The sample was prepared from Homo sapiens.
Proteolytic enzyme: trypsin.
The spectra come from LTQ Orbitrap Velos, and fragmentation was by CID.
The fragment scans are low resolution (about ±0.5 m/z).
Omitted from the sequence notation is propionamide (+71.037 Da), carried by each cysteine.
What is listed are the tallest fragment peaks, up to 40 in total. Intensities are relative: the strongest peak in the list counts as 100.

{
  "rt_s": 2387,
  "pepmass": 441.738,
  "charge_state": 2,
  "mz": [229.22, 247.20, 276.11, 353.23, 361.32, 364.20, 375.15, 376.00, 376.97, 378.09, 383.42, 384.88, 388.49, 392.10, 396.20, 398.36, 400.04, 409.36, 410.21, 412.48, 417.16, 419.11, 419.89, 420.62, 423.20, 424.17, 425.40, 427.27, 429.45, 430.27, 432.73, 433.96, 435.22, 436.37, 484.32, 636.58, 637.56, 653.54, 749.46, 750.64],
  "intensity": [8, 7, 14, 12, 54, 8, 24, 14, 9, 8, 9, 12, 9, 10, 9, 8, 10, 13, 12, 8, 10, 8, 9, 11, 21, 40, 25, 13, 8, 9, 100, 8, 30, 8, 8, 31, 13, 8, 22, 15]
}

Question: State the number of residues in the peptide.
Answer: Its length is 8 residues.

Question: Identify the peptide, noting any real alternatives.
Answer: VPRPDALD
P(correct): 0.95

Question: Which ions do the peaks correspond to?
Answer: parent-H2O^2+ = 432.73, b6 = 636.58, b7 = 749.46, b6 iso1 = 637.56, b3 = 353.23, y2-H2O = 229.22, y2 = 247.20

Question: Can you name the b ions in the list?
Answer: b3, b6 and b7.

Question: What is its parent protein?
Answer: Reticulophagy regulator 3 (RETREG3, Q86VR2), residues 116 to 123.